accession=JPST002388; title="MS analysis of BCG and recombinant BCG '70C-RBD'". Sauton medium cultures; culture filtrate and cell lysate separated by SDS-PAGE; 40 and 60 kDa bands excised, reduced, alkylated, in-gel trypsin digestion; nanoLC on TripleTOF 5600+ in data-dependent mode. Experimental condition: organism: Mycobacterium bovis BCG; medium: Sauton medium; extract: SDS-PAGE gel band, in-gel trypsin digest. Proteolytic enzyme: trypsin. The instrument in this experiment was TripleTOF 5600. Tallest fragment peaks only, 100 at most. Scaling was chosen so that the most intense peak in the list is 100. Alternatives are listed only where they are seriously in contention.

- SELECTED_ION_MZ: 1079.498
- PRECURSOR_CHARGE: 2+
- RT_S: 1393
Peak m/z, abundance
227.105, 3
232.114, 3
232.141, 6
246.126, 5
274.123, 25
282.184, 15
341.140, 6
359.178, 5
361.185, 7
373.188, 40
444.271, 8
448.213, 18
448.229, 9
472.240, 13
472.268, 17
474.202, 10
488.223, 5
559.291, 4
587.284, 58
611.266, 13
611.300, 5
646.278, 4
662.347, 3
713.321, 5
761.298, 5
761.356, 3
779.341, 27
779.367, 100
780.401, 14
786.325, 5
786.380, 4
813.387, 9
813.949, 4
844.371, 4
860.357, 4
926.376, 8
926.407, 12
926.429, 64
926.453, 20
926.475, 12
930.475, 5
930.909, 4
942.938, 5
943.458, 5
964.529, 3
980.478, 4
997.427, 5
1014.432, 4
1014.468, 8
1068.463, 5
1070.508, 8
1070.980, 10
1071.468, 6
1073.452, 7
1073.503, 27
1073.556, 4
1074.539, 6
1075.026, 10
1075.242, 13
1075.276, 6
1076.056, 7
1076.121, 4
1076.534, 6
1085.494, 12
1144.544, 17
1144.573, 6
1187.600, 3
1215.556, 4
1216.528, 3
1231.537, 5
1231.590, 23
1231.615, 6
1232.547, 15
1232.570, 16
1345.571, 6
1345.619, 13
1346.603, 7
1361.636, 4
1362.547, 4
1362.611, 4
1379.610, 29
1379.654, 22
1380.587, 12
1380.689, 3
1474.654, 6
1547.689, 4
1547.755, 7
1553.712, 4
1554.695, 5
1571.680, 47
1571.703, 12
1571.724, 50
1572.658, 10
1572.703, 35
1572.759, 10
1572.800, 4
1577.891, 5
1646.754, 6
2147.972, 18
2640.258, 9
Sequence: LC(+57.02)VVDPENSAFFPAYSEGR - 0.99
PTMs: carbamidomethylation on C2
Molecular formula: C96H140N24O31S
Calculated mass: 2156.9837 Da
Explained intensity: 55%
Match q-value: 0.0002
Measured neutral mass: 2156.981 Da
Peak labels:
| m/z | ion |
|---|---|
| 232.14 | y2 |
| 361.19 | y3 |
| 448.21 | y4 |
| 611.27 | y5 |
| 779.37 | y7 |
| 926.43 | y8 |
| 1073.50 | y9 |
| 1144.54 | y10 |
| 1231.59 | y11 |
| 1345.62 | y12 |
| 1474.65 | y13 |
| 1571.70 | y14 |
| 786.38 | y14^2+ |
| 942.94 | y17^2+ |
| 274.12 | b2 |
| 373.19 | b3 |
| 472.27 | b4 |
| 587.28 | b5 |
| 813.39 | b7 |
| 1014.47 | b9 |
| 1085.49 | b10 |
| 1232.57 | b11 |
| 1379.61 | b12 |
| 1547.69 | b14 |
| 761.36 | y7-H2O |
| 1553.71 | y14-H2O |
| 1554.70 | y14-NH3 |
| 1014.43 | y18-NH3^2+ |
| 997.43 | b9-NH3 |
| 1068.46 | b10-NH3 |
| 1215.56 | b11-NH3 |
| 1361.64 | b12-H2O |
| 1362.61 | b12-NH3 |
| 246.13 | a2 |
| 444.27 | a4 |
| 559.29 | a5 |
| 1070.51 | parent-H2O^2+ |
| 1070.98 | parent-NH3^2+ |
| 227.11 | int. PE |
| 341.14 | int. PEN |
| 359.18 | int. C(+57.02)VV |
| 474.20 | int. C(+57.02)VVD |
| 646.28 | int. PENSAF |
| 1071.47 | parent-NH3^2+ isotope |
| 1346.60 | y12 isotope |